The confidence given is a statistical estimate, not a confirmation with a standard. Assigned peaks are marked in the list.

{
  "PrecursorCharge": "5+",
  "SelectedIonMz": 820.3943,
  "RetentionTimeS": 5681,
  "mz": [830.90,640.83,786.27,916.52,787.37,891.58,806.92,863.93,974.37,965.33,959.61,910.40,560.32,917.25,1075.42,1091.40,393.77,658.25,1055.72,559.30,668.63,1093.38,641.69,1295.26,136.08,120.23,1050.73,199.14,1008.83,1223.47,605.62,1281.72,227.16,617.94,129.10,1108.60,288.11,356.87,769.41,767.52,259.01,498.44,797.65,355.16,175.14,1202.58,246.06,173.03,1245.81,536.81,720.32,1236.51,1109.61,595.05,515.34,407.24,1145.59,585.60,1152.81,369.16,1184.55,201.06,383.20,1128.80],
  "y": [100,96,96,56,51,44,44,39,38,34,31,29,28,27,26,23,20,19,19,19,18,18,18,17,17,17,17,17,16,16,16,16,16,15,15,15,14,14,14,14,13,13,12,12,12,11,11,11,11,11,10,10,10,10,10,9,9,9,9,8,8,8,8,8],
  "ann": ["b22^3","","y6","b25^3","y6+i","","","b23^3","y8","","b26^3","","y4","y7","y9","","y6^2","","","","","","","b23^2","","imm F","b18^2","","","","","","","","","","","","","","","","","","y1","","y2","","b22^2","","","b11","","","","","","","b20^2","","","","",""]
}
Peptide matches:
1) KERPEISPPSDFEHTIHVGFDAVTGEFTGMPEQWAR, 90%
Modifications: none
Chemical formula: C183H269N49O57S
Error: -0.6 ppm
Intensity explained: 44%
Cleavages seen: 14 of 35
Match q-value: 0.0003
Residues whose order the peaks leave open: K1-D11, F12-V18, G19-F20, D21-A22, T24-G25, P31-E32, Q33-W34

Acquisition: The sample was taken from Xenopus laevis. The sample: material: egg extract; extract: biotinylated H3.3 N-terminal tail peptide pull-down, streptavidin beads. The digestion used trypsin. Acquisition: HCD on Orbitrap Fusion. Low-resolution MS/MS; allow 0.5 m/z on fragment masses.